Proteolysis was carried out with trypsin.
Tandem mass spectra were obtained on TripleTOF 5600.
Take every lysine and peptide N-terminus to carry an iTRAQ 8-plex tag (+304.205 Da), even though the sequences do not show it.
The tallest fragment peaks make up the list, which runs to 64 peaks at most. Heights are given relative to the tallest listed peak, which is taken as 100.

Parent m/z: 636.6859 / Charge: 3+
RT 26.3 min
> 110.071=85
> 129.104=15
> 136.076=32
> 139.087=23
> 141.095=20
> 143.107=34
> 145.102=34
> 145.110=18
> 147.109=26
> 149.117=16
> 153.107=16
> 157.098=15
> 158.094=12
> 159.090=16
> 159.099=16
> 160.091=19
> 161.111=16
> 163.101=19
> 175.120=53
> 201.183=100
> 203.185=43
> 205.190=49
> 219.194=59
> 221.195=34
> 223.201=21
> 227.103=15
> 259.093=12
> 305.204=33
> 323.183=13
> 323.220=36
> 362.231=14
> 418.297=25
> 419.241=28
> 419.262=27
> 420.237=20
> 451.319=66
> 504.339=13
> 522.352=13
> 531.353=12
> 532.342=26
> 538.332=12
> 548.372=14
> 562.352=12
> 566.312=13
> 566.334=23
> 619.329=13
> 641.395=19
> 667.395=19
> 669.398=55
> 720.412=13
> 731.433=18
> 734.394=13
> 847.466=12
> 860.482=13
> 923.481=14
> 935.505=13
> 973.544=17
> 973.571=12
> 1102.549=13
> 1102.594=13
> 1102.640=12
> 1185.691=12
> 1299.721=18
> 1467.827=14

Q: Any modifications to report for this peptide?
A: No, none.

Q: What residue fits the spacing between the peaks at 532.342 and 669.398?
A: Here the gap is 137.056, a match for histidine (H) with its residue mass of 137.059.

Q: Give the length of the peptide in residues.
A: The peptide has 14 residues.

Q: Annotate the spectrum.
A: [(110.071, "H immonium"), (669.398, "b3"), (175.120, "y1"), (419.262, "b1"), (532.342, "b2"), (641.395, "a3"), (731.433, "y7"), (973.544, "y9"), (860.482, "y8"), (1102.594, "y10"), (504.339, "a2"), (935.505, "b5"), (158.094, "y1-NH3")]

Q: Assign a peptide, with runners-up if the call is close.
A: NLHHELELGVVMGR
Probability: 0.99

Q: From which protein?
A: Oxaloacetate tautomerase FAHD1, mitochondrial (FAHD1, A0ABI7WB50), residues 64 to 77.